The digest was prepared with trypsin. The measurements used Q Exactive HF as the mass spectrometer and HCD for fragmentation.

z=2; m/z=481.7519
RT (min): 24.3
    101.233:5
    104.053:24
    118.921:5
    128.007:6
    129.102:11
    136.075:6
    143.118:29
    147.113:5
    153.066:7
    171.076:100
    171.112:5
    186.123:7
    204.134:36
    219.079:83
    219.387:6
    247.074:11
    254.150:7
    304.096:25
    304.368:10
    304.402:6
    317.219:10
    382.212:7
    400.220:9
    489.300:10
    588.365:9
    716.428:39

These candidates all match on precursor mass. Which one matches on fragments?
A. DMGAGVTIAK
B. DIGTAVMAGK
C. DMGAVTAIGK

The answer is C. For the b and y ions, the match counts are 5 for A, 2 for B and 8 for C.

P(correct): 99%
Assignments: imm M = 104.05; y1-H2O = 129.10; int(AV-CO) = 143.12; y1 = 147.11; int(AV) = 171.11; y2-H2O = 186.12; y2 = 204.13; a2 = 219.08; b2 = 247.07; b3 = 304.10; y3 = 317.22; y5 = 489.30; y6 = 588.37; y8 = 716.43